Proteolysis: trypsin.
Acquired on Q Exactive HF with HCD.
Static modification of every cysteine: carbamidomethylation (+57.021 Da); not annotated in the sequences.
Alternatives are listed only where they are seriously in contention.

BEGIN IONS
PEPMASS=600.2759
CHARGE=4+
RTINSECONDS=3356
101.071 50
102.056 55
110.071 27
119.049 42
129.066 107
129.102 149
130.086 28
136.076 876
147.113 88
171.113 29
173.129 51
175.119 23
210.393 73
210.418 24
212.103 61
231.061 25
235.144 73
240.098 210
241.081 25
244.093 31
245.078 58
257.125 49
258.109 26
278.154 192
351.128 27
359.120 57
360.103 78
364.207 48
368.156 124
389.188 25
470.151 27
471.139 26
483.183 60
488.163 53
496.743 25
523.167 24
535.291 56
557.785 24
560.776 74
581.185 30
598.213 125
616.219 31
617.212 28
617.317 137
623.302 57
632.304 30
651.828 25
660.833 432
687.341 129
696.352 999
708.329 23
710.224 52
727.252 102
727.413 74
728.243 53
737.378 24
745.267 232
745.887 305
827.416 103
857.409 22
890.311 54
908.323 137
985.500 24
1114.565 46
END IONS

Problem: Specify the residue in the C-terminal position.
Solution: Lysine, written K.

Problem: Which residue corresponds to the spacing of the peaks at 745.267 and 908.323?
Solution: The gap equals 163.056 and corresponds to tyrosine (Y), which has a residue mass of 163.063.

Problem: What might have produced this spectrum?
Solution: EQQDDEYVASLQADRDKEMK - high

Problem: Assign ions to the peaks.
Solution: Q immonium = 101.071, a1 = 102.056, y1-H2O = 129.102, y1-NH3 = 130.086, Y immonium = 136.076, y1 = 147.113, VA internal = 171.113, DD internal = 231.061, b2-H2O = 240.098, b2-NH3 = 241.081, QD internal = 244.093, DE internal = 245.078, QQ internal = 257.125, b2 = 258.109, y2 = 278.154, QDD internal = 359.120, DDE internal = 360.103, b3-H2O = 368.156, y3-H2O = 389.188, b4-H2O = 483.183, QDDE internal = 488.163, y8++ = 496.743, DDEY internal = 523.167, y4 = 535.291, y9++ = 560.776, b5-H2O = 598.213, b5 = 616.219, y10++ = 617.317, y5-H2O = 632.304, y11-H2O++ = 651.828, y11++ = 660.833, y12-H2O++ = 687.341, y12++ = 696.352, b6-H2O = 727.252, b6-NH3 = 728.243, y13-NH3++ = 737.378, b6 = 745.267, y13++ = 745.887, y14++ = 827.416, b7-H2O = 890.311, b7 = 908.323

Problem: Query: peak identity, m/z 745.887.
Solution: m/z 745.887 is due to y13++, that is, the last 13 residues (VASLQADRDKEMK), charge 2+.

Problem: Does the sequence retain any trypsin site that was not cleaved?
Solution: No cut occurred after R15 and K17, so the count is 2.

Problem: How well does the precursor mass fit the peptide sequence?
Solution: That is an error of -0.4 ppm, since the calculated m/z is 600.2761.